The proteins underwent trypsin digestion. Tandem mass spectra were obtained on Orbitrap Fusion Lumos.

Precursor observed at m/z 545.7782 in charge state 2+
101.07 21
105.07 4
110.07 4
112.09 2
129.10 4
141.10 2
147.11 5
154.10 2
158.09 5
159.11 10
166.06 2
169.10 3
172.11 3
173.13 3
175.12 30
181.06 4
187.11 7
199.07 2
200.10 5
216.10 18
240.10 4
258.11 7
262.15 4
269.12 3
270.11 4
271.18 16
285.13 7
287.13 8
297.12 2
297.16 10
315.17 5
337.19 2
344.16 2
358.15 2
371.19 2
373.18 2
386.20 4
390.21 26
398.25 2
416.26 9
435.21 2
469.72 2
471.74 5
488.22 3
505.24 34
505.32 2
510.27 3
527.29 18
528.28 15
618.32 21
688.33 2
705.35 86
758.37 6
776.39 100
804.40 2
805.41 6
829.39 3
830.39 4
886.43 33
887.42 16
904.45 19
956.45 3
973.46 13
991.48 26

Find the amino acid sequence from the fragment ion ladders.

For the precursor at m/z 545.7782 in charge state 2+, the neutral mass is 1089.542 Da.

Starting from water plus a proton (19.018), the y series reads from the C-terminus:
y1 175.12: +156.10 = R
y2 262.15: +87.03 = S
y3 390.21: +128.06 = Q
y4 505.24: +115.03 = D
y5 618.32: +113.08 = L/I
y6 705.35: +87.03 = S
y7 776.39: +71.04 = A
y8 904.45: +128.06 = Q
y9 991.48: +87.03 = S
Between the last y ion and the whole peptide (MH+): 99.07 = V

From the N-terminus, the b series, with one proton (1.007) as its origin:
b2 187.11: +186.10 = possibly S + V
b3 315.17: +128.06 = Q
b4 386.20: +71.03 = A

The matched sequence, VSQASIDQSR, has a theoretical mass of 1089.541 Da. Caveat: nothing in these steps tells L from I.

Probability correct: 0.99
Fragment assignments: y7 (776.39), y6 (705.35), y4 (505.24), y8-H2O (886.43), y1 (175.12), y9 (991.48), y3 (390.21), y5 (618.32), imm. Q (101.07), y8 (904.45), int(SQ) (216.10), y8-NH3 (887.42), y9-H2O (973.46), a2 (159.11), b3-H2O (297.16), int(SQA) (287.13), b2 (187.11), y7-H2O (758.37), y1-NH3 (158.09), b3 (315.17), int(QA) (200.10), y2 (262.15), b4 (386.20), b2-H2O (169.10), int(QA-CO) (172.11), int(SQA-H2O) (269.12), y6-NH3 (688.33), y3-NH3 (373.18), imm. R-NH3 (112.09)